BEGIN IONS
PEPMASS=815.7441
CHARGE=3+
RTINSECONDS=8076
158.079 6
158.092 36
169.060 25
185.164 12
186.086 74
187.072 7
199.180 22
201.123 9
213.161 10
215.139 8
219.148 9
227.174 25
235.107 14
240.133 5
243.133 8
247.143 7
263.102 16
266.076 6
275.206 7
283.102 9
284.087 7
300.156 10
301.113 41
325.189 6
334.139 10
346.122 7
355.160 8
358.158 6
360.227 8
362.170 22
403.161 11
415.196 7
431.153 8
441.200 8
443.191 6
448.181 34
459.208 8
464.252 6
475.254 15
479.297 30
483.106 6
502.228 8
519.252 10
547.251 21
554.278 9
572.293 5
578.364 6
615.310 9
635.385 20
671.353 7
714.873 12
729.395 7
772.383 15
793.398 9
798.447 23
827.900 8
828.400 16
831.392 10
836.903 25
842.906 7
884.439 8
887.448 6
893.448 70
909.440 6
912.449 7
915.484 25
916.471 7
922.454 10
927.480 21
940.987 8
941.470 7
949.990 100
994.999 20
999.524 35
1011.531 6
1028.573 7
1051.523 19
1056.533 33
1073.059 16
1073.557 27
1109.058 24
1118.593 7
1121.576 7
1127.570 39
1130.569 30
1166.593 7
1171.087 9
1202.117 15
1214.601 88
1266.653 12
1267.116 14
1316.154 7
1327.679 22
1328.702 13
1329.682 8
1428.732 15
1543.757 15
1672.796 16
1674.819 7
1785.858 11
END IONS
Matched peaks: 275.21 is y2 +KK; 479.30 is y4 +GF; 578.36 is y5 +V; 635.39 is y6 +G; 798.45 is y7 +Y; 464.25 is y8++ +E; 1056.53 is y9 +E; 1127.57 is y10 +A; 1214.60 is y11 +S; 1327.68 is y12 +L; 1428.73 is y13 +T; 714.87 is y13++; 1543.76 is y14 +D; 772.38 is y14++; 1672.80 is y15 +E; 836.90 is y15++; 893.45 is y16++ +L; 949.99 is y17++ +I; 999.52 is y18++ +V; 1073.06 is y19++ +F; 1130.57 is y20++ +D; 186.09 is b2 +NA; 301.11 is b3 +D; 448.18 is b4 +F; 547.25 is b5 +V; 827.90 is y15-H2O++; 828.40 is y15-NH3++; 940.99 is y17-H2O++; 941.47 is y17-NH3++; 169.06 is b2-NH3; 283.10 is b3-H2O; 284.09 is b3-NH3; 431.15 is b4-NH3; 884.44 is b8-H2O; 158.09 is a2; 519.25 is a5; 185.16 is internal VI-CO; 187.07 is internal AD; 199.18 is internal IL-CO; 201.12 is internal LS; 213.16 is internal VI; 215.14 is internal TL; 219.15 is internal FV-CO; 227.17 is internal IL; 235.11 is internal DF-CO; 243.13 is internal LE; 247.14 is internal FV; 263.10 is internal DF; 334.14 is internal ADF; 346.12 is internal EDT; 358.16 is internal LED; 360.23 is internal FVI; 362.17 is internal DFV; 459.21 is internal LEDT; 475.25 is internal DFVI; 1073.56 is y19++ iso1
Candidate: NADFVILEDTLSAEEYGVGFKK 99%
Mods: none | Share of listed intensity explained: 74% | Precursor neutral mass: 2444.210 Da | Residues the ladder does not order: N1-A2, G19-F20

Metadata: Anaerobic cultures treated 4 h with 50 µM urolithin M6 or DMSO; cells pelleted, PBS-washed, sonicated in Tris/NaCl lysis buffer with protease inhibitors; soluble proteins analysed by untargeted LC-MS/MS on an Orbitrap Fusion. The sample: material: cell lysate; treatment: vehicle (DMSO); time: 4 h. Digestion of the proteins employed trypsin. Source instrument: Orbitrap Fusion.